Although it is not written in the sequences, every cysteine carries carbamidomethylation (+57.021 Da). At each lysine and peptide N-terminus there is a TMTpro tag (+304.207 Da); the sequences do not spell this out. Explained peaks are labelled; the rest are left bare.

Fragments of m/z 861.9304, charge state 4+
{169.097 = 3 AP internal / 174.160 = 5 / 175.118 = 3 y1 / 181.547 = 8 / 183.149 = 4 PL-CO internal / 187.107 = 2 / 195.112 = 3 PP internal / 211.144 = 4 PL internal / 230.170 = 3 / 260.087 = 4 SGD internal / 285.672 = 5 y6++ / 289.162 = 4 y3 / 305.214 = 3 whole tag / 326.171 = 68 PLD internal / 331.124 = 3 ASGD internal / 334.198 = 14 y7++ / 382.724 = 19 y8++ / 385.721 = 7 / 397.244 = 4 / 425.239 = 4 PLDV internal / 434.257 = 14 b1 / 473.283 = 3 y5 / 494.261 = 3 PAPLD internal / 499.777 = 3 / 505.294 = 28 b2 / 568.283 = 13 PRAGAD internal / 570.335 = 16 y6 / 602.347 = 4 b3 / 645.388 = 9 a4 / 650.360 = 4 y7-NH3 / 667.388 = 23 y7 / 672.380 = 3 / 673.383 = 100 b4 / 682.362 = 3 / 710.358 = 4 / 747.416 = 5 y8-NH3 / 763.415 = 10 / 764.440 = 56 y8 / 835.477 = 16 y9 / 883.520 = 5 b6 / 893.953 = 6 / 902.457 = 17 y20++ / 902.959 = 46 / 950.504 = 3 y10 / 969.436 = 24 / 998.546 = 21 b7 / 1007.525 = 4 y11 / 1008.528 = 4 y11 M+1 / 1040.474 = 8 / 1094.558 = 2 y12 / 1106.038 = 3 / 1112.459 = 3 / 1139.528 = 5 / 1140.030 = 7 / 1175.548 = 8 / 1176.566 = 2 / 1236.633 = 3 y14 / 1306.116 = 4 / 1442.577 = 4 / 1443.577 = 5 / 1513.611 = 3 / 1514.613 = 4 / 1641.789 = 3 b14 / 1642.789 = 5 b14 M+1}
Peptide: EAPAPLDVAGGEDDPRAGADAASGDAPPPALGGR, probability 0.99
Monoisotopic mass: 3443.6878 Da | Precursor error: +1.4 ppm | Share of listed intensity explained: 73% | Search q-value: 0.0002 | Protein match: Inactive phospholipase C-like protein 1 (Plcl1, Q3USB7) | Neutral mass: 3443.692 Da | Residues the ladder does not order: P5-L6, V8-D14, P15-D20, A30-L31

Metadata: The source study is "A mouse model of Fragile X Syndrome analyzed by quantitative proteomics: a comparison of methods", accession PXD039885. Species: Mus musculus. Sample details: material: cerebellum; tmt mix: wild type and Fmr1 knockout. Peptides were produced with trypsin as the protease. The mass spectrometer used was Orbitrap Eclipse, with HCD as the fragmentation method.